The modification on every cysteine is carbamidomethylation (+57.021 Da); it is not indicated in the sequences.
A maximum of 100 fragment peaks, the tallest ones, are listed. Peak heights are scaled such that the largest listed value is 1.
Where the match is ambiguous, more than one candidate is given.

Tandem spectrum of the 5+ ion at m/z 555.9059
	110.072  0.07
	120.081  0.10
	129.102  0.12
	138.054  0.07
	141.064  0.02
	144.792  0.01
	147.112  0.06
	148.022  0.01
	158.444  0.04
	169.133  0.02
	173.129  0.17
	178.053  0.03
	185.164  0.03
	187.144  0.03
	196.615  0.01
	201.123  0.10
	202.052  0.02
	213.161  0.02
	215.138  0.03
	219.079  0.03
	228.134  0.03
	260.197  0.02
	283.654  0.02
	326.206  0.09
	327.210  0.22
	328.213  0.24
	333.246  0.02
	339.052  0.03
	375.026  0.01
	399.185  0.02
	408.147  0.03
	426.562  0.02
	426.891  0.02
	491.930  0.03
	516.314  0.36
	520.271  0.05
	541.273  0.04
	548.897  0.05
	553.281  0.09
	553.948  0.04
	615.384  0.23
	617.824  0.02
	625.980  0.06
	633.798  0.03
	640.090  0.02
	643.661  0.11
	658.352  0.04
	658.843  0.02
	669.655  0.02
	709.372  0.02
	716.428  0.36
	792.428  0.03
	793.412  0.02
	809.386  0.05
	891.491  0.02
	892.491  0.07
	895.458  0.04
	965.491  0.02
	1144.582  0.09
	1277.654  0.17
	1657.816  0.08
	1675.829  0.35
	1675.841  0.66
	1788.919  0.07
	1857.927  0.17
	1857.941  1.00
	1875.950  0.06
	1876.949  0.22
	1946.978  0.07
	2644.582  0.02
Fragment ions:
147.112 y1
260.197 y2
516.314 y5
615.384 y6
716.428 y7
201.123 b2
327.210 b6^2
520.271 b9^2
1277.654 b11
426.562 b11^3
491.930 b13^3
1675.841 b15
1788.919 b16
1875.950 b17
625.980 b17^3
1946.978 b18
129.102 y1-18
1657.816 b15-18
1857.941 b17-18
965.491 b18-17^2
173.129 a2
187.144 int. LT-28
215.138 int. LT
399.185 int. PVSD
110.072 Imm-H
Peptide: TVKAPREEQHTPVSDISALTVGQALK
How sure: firm
Not ruled out: none
Error: +0.2 ppm; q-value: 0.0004; Protein match: RNA chaperone ProQ (proQ, P45577); Protein positions: 168-193; Organism: Escherichia coli

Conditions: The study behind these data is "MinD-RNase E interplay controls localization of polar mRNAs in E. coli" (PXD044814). The specimen is from Escherichia coli. The study asks which proteins localize E. coli mRNAs to the cell poles. Polar transcripts tagged with MS2 binding sites, or an untagged binding-site control, were expressed in a minicell-producing strain. Proteins bound to MS2-GFP were pulled down from purified minicells with anti-GFP and identified by LC-MS/MS. Protein digestion was performed with trypsin. Which instrument? Q Exactive Plus. Where isotope peaks gave a fragment's charge, it was converted to its singly charged m/z.